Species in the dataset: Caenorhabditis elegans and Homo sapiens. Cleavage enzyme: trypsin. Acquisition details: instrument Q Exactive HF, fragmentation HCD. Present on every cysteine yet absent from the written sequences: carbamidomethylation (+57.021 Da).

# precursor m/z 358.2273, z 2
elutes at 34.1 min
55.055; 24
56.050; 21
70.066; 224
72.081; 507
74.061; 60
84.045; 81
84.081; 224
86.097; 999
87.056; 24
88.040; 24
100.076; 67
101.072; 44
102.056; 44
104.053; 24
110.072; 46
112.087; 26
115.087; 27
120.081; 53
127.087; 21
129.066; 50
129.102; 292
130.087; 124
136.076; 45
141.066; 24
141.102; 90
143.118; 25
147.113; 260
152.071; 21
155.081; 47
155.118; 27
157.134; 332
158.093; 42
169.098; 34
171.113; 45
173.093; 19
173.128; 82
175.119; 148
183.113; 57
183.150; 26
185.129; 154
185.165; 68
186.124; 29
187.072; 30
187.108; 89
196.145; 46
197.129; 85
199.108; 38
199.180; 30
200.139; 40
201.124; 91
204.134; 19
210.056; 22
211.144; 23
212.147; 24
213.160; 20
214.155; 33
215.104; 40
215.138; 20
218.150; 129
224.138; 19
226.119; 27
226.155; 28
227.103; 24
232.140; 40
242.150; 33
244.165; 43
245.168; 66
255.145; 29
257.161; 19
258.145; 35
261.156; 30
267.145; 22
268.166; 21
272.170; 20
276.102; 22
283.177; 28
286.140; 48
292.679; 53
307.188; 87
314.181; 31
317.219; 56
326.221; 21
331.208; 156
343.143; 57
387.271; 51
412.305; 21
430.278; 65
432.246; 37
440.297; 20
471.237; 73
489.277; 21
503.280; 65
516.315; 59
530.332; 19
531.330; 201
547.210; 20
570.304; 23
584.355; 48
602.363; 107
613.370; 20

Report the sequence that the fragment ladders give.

Precursor m/z 358.2273 at 2+ works out to 714.440 Da neutral mass.

Starting from water plus a proton (19.018), the y series reads from the C-terminus:
y1 175.119: +156.101 = R
y2 232.140: +57.021 = G
y3 331.208: +99.068 = V
y4 430.278: +99.070 = V
y5 531.330: +101.052 = T
y6 602.363: +71.033 = A
What is left from the last y ion to MH+: 113.08 = L/I

Match = LATVVGR, mass (calc.) = 714.439 Da. These steps cannot tell L from I.

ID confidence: 0.98
Peak identities: y1 = 175.119, y2 = 232.140, y3 = 331.208, y4 = 430.278, y5 = 531.330, y6 = 602.363, b2 = 185.129, y1-NH3 = 158.093, y3-NH3 = 314.181, y5-H2O^2 = 257.161, y6-H2O = 584.355, y6-H2O^2 = 292.679, b3-H2O = 268.166, a2 = 157.134, int AT-H2O = 155.081, int AT = 173.093, int TV-CO = 173.128, int TV-H2O = 183.113, int TV = 201.124, Imm-V = 72.081, Imm-T = 74.061, Imm-L/I = 86.097, Imm-R-NH3 = 112.087